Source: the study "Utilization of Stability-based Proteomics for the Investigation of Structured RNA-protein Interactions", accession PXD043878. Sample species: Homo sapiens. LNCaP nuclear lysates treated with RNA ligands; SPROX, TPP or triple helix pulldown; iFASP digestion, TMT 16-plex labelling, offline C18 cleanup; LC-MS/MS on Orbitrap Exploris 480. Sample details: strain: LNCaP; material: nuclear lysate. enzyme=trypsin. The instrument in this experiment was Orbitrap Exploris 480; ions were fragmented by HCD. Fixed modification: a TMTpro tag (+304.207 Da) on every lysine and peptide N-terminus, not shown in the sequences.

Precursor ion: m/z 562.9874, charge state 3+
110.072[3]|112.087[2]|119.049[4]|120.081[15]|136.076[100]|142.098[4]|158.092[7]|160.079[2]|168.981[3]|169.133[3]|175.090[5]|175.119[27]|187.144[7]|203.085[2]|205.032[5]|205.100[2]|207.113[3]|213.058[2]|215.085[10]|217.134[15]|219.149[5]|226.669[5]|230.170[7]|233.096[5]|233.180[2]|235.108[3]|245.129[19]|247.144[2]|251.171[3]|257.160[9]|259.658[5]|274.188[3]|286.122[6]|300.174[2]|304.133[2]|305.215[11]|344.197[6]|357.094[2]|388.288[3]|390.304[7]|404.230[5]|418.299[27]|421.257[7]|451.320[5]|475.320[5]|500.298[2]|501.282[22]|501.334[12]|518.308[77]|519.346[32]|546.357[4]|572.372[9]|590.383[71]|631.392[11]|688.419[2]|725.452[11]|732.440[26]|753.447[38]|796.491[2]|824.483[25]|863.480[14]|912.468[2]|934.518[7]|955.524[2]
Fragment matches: 112.087 -> immonium R-NH3; 120.081 -> immonium F; 136.076 -> immonium Y; 158.092 -> y1-NH3+; 175.090 -> int(AM-CO); 175.119 -> y1+; 203.085 -> int(AM); 205.100 -> int(MT-CO); 207.113 -> int(AY-CO); 215.085 -> int(MT-H2O); 217.134 -> int(PF-CO); 219.149 -> int(FV-CO); 233.096 -> int(MT); 235.108 -> int(AY); 245.129 -> int(PF); 247.144 -> int(FV); 257.160 -> y2-NH3+; 259.658 -> y4++; 274.188 -> y2+; 286.122 -> int(AMT-H2O); 304.133 -> int(AMT); 305.215 -> intact tag; 344.197 -> int(PFV); 390.304 -> a1+; 404.230 -> y3-NH3+; 418.299 -> b1+; 421.257 -> y3+; 500.298 -> y4-H2O+; 501.282 -> y4-NH3+; 501.334 -> b2-H2O+; 518.308 -> y4+; 519.346 -> b2+; 572.372 -> b3-H2O+; 590.383 -> b3+; 631.392 -> y5+; 725.452 -> a4+; 732.440 -> y6+; 753.447 -> b4+; 796.491 -> a5+; 824.483 -> b5+; 863.480 -> y7+; 934.518 -> y8+; 955.524 -> b6+
Proposed peptides:
1) LTAYAMTIPFVR (99%)
Elemental formula: C73[13C]7H128N16[15N]2O19S | Monoisotopic mass: 1685.9499 Da | Intensity explained: 90% | Bond coverage: 11 of 11 | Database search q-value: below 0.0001 | From protein: Trifunctional enzyme subunit alpha, mitochondrial (HADHA, P40939) | Protein positions: 268-279 | Precursor neutral mass: 1685.940 Da | Order not shown by the fragments: none